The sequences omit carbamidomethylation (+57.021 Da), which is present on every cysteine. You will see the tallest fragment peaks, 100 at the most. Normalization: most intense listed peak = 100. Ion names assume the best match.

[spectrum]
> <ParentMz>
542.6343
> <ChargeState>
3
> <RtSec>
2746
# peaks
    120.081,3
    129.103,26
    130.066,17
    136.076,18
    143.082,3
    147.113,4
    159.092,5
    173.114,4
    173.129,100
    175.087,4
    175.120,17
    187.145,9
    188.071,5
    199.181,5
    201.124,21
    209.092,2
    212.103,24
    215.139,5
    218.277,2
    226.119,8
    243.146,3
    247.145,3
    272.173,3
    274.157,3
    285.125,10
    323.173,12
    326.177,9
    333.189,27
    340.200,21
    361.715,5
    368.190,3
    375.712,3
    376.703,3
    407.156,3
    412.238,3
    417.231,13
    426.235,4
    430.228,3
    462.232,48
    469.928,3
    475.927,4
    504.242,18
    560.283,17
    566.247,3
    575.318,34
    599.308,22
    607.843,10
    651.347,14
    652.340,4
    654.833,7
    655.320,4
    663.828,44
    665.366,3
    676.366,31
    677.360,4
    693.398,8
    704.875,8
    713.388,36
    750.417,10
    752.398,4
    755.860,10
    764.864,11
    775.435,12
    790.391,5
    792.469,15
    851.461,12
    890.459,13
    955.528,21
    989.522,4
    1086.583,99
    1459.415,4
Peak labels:
m/z 175.120: y1+ +R
m/z 333.189: y3+ +GT
m/z 462.232: y4+ +E
m/z 575.318: y5+ +L
m/z 676.366: y6+ +T
m/z 775.435: y7+ +V
m/z 890.459: y8+ +D
m/z 989.522: y9+ +V
m/z 1086.583: y10+ +P
m/z 607.843: y11++ +K
m/z 713.388: y13++ +PN
m/z 475.927: y13+++
m/z 201.124: b2+ +SL
m/z 851.461: b8+
m/z 426.235: b8++
m/z 704.875: y13-NH3++
m/z 417.231: b8-H2O++
m/z 173.129: a2+
m/z 187.145: int. TL-CO
m/z 212.103: int. PN
m/z 215.139: int. TL
m/z 243.146: int. NK
m/z 340.200: int. PNK
m/z 651.347: int. PNKPVD
Proposed peptide: SLPNKPVDVTLEGTR
Estimated confidence: 99%
Monoisotopic mass: 1624.8784 Da; Precursor error: +1.6 ppm; Intensity explained: 60%; Backbone bonds with an ion: 11 of 14; Precursor neutral mass: 1624.881 Da; Order not fixed by the main ion series: S1-L2, P3-N4, G13-T14

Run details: Cleavage enzyme: trypsin. Peptides were fragmented with HCD and the spectra were recorded on Q Exactive.